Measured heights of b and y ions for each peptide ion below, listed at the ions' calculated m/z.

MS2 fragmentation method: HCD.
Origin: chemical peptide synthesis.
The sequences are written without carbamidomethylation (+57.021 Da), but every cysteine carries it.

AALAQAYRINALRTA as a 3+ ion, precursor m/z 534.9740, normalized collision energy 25
```
{143.081, 18} <b2>
{191.103, 1} <y2>
{256.166, 33} <b3>
{266.166, 1} <y5(2+)>
{323.188, 1} <y6(2+)>
{327.203, 12} <b4>
{347.204, 1} <y3>
{379.730, 1} <y7(2+)>
{423.235, 4} <b8(2+)>
{455.261, 3} <b5>
{457.780, 8} <y8(2+)>
{460.288, 2} <y4>
{479.777, 1} <b9(2+)>
{526.298, 3} <b6>
{531.325, 3} <y5>
{536.799, 1} <b10(2+)>
{539.312, 25} <y9(2+)>
{572.317, 1} <b11(2+)>
{574.830, 49} <y10(2+)>
{638.860, 86} <y11(2+)>
{645.368, 3} <y6>
{674.378, 100} <y12(2+)>
{689.362, 1} <b7>
{706.910, 1} <b13(2+)>
{730.920, 44} <y13(2+)>
{758.452, 1} <y7>
{766.439, 4} <y14(2+)>
{845.463, 1} <b8>
{914.553, 1} <y8>
{958.547, 1} <b9>
```

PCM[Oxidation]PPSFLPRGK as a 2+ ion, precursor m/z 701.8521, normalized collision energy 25
```
{147.113, 12} <y1>
{258.091, 33} <b2>
{405.126, 74} <b3>
{457.288, 27} <y4>
{499.793, 14} <y9(2+)>
{570.372, 7} <y5>
{573.310, 12} <y10(2+)>
{653.326, 22} <y11(2+)>
{901.525, 15} <y8>
{946.416, 11} <b8>
{998.578, 100} <y9>
{1145.614, 24} <y10>
```

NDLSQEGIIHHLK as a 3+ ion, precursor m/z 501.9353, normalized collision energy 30
```
{147.113, 11} <y1>
{230.077, 35} <b2>
{260.197, 9} <y2>
{267.661, 1} <y4(2+)>
{324.203, 6} <y5(2+)>
{343.161, 13} <b3>
{397.256, 20} <y3>
{409.256, 10} <y7(2+)>
{473.777, 13} <y8(2+)>
{534.315, 24} <y4>
{537.806, 12} <y9(2+)>
{581.322, 100} <y10(2+)>
{637.864, 44} <y11(2+)>
{647.399, 29} <y5>
{679.347, 1} <b12(2+)>
{695.378, 16} <y12(2+)>
{760.483, 5} <y6>
{817.504, 28} <y7>
{946.547, 26} <y8>
{1074.605, 1} <y9>
{1161.637, 3} <y10>
```